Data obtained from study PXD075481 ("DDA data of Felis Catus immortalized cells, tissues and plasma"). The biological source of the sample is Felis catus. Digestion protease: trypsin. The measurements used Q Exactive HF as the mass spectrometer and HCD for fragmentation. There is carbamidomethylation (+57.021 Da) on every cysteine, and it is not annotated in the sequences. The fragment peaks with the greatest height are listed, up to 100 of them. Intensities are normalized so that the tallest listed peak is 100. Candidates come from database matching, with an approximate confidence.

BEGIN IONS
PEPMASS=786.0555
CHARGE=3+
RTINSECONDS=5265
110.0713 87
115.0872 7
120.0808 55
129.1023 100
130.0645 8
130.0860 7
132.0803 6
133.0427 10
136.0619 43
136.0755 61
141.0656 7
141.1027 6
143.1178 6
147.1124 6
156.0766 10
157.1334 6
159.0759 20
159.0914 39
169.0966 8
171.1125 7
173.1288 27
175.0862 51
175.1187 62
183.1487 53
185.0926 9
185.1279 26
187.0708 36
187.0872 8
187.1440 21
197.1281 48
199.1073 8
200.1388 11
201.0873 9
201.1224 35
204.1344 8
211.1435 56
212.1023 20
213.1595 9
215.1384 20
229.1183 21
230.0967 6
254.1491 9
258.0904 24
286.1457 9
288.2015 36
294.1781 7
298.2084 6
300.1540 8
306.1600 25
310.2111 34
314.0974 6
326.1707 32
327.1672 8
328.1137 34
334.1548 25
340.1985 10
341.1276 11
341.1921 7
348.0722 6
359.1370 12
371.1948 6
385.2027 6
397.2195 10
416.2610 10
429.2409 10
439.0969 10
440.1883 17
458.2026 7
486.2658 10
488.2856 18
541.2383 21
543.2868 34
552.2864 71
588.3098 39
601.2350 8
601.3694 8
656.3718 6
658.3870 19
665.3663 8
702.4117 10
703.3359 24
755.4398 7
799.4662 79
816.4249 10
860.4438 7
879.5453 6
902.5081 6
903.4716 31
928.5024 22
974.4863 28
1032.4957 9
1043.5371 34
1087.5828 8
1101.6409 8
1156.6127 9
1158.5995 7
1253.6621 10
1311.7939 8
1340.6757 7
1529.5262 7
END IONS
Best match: GEVPCTVTTASPLDEPTLAELR
Assignment confidence: almost certain
Close rivals: nothing close
Mods: only the fixed ones | Chemical formula: C100H166N26O37S | Backbone bonds with an ion: 11 of 21 | Species: Felis catus | Observed mass: 2355.145 Da
Ions assigned: y1 +R at 175.1187; y2 +L at 288.2015; y4 +AE at 488.2856; y5 +L at 601.3694; y6 +T at 702.4117; y7 +P at 799.4662; y8 +E at 928.5024; y9 +D at 1043.5371; y10 +L at 1156.6127; y11 +P at 1253.6621; b2 +GE at 187.0708; a2 at 159.0759; immonium C(cam) at 133.0427